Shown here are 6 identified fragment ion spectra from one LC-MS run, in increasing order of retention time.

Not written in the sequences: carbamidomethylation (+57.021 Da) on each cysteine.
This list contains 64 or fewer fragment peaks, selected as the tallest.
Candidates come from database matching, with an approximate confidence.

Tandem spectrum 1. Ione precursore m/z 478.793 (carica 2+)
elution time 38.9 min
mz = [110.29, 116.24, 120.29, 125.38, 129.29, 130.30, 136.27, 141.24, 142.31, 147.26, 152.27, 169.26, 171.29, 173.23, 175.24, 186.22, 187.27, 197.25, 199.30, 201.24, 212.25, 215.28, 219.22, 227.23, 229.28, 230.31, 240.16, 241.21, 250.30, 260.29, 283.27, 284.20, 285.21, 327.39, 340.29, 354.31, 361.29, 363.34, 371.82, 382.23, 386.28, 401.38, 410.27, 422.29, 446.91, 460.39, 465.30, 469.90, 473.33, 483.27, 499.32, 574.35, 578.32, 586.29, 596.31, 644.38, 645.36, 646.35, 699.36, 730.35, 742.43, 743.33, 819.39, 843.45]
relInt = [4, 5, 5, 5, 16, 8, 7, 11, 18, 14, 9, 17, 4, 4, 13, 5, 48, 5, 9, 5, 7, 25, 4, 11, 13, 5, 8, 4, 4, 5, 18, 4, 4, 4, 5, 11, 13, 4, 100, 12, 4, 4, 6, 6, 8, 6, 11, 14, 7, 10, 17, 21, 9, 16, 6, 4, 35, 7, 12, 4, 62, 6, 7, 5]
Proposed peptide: LTPANVTLK (secure)
Calculated monoisotopic mass: 955.5702 Da | Precursor neutral mass: 955.571 Da
Explained peaks: y1 147.26, a2 187.27, b2-H2O 197.25, b2 215.28, y2 260.29, y3 361.29, y7++ 371.82, y8++ 422.29, y4 460.39, parent-H2O++ 469.90, y5 574.35, b6-H2O 578.32, b6 596.31, y6 645.36, y6 isotope 646.35, y7 742.43, y7 isotope 743.33, y8 843.45

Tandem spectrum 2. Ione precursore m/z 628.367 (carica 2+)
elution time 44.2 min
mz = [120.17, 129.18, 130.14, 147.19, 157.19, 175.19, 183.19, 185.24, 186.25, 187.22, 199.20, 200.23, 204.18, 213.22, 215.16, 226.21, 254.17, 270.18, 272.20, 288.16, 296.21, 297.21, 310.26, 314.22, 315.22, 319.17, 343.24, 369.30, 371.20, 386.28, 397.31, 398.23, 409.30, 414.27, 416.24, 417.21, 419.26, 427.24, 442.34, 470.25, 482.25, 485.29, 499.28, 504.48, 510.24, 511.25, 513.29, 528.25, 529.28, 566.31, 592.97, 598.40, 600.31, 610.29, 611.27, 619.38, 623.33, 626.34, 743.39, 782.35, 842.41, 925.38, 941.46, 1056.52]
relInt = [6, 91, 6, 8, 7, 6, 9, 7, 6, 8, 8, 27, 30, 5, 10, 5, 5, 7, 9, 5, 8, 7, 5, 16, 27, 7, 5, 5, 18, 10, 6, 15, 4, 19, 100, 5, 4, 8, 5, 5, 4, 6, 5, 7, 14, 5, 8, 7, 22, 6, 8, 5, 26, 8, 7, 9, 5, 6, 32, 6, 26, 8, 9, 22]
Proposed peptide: AKDVVLTLPDGK (secure)
Calculated monoisotopic mass: 1254.7184 Da | Precursor neutral mass: 1254.719 Da
Explained peaks: y1-H2O 129.18, y1 147.19, b2-NH3 183.19, y2-NH3 187.22, b2 200.23, y2 204.18, b3 315.22, y3 319.17, a4 386.28, b4-NH3 397.31, y4-H2O 398.23, b4 414.27, y4 416.24, y4 isotope 417.21, a5 485.29, b5 513.29, y5 529.28, y11++ 592.97, a6 598.40, parent-H2O++ 619.38, b6 626.34, y7 743.39, y8 842.41, y9 941.46, y10 1056.52

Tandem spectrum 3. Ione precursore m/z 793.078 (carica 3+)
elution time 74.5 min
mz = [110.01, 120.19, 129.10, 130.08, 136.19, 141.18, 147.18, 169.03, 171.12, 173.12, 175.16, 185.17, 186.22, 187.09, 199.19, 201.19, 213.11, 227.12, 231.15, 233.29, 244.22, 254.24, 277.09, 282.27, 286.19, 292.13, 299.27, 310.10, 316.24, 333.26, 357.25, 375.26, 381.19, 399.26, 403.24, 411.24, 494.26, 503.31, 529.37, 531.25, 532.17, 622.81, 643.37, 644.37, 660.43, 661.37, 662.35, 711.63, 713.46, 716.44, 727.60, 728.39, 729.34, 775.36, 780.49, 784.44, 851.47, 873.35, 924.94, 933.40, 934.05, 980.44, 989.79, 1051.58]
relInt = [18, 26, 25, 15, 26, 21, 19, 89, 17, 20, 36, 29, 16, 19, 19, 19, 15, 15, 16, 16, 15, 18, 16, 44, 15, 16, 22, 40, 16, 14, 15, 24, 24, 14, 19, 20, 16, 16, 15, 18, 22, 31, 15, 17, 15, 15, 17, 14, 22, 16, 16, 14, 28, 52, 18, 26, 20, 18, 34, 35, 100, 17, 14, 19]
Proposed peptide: ETPALPSNLTSNTAEAHNLLQR (secure)
Calculated monoisotopic mass: 2376.2034 Da | Precursor neutral mass: 2376.212 Da
Explained peaks: immonium H 110.01, y1 175.16, b2-H2O 213.11, b2 231.15, y2-NH3 286.19, b3-H2O 310.10, b4-H2O 381.19, b4 or y3-NH3 399.26, b5-H2O 494.26, y4 529.37, y17+++ 622.81, y5 643.37, y14-H2O++ 775.36, y6 780.49, y14++ 784.44, y7 851.47, b18++ 924.94, y17++ 933.40, y8 980.44, y9 1051.58

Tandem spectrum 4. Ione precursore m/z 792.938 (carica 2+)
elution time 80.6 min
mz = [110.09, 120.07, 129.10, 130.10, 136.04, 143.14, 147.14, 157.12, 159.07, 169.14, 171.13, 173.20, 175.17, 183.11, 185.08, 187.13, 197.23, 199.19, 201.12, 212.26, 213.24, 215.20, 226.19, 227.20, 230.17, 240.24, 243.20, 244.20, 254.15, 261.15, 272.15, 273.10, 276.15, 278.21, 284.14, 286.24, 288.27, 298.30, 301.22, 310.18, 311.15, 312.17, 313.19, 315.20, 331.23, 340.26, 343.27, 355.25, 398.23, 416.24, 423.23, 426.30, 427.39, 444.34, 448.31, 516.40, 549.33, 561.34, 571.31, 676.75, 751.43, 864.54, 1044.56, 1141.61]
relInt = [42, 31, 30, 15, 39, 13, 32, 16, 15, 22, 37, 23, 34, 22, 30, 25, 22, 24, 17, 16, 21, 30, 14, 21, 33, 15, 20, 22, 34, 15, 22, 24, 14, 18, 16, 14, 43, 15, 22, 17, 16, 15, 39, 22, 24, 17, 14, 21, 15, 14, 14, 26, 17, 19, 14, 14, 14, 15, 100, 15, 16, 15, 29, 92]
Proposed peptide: LTGATPPDTGILGIMK (secure)
Calculated monoisotopic mass: 1583.8593 Da | Precursor neutral mass: 1583.861 Da
Explained peaks: y1-H2O 129.10, y1 147.14, a2 187.13, b2-H2O 197.23, b2 215.20, a3 244.20, b3-H2O 254.15, y2-NH3 261.15, b3 272.15, y2 278.21, a4 315.20, b4 343.27, a5 416.24, b5-H2O 426.30, b5 444.34, y4 448.31, y5 561.34, y11++ 571.31, y10 1044.56, y11 1141.61

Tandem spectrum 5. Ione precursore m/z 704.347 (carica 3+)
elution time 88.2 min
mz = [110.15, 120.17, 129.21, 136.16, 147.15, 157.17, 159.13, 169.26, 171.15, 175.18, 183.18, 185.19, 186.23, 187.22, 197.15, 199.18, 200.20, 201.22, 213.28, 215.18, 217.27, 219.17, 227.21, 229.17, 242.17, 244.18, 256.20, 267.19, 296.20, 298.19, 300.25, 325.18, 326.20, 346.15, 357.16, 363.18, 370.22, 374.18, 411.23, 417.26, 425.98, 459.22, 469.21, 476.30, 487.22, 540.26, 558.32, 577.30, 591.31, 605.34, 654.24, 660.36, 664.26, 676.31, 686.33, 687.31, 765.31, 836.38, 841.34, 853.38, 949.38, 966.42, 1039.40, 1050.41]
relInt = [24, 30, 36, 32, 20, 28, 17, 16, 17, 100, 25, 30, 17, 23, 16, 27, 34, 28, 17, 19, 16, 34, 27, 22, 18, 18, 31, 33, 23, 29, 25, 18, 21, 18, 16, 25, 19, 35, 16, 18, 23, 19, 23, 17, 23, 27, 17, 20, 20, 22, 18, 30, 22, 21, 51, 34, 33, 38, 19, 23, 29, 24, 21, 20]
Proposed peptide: YMPSGGAVANLTLATSESWR (probable)
Calculated monoisotopic mass: 2110.0153 Da | Precursor neutral mass: 2110.019 Da
Explained peaks: immonium Y 136.16, y1-H2O 157.17, immonium W 159.13, y1 175.18, a2 267.19, b3-H2O 374.18, y4 577.30, y5 or b7 664.26, y6 765.31, y7 836.38, y8 949.38, y9 1050.41

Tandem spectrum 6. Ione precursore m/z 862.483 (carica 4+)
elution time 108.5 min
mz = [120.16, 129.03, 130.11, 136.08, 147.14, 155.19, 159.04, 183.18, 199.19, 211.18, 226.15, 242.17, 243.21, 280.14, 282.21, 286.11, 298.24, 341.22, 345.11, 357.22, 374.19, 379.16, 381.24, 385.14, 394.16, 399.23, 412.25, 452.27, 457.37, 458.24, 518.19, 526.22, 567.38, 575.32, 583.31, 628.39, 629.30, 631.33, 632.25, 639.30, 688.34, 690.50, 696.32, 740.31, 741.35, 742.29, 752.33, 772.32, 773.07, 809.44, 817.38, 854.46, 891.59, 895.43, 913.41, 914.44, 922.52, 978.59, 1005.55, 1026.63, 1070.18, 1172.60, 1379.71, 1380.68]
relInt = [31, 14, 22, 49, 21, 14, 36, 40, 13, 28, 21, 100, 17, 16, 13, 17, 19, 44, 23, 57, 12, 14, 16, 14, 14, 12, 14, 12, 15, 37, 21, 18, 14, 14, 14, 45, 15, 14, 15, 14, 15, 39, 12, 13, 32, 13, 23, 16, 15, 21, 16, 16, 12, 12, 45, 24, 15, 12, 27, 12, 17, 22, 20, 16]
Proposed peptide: LQVPAGSVGIGGAQTGIYPLSTPGGWQLIGLTPLK (probable)
Calculated monoisotopic mass: 3445.8973 Da | Precursor neutral mass: 3445.903 Da
Explained peaks: y1-H2O 129.03, y1-NH3 130.11, immonium Y 136.08, y1 147.14, immonium W 159.04, b2 242.17, b3 341.22, y3 357.22, y4 458.24, y6 628.39, y6 isotope 629.30, y13++ 690.50, y7 741.35, y7 isotope 742.29, b8 752.33, b9 809.44, y8 854.46, b10 922.52, y13 1379.71, y13 isotope 1380.68

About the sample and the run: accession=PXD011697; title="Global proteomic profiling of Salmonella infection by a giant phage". Source organism: Salmonella phage SPN3US. The sample: material: cells; medium: M9CA medium with glucose. The digestion used trypsin. Spectra from Orbitrap Fusion Lumos. Fragments were measured at unit resolution, so match them within 0.5 m/z.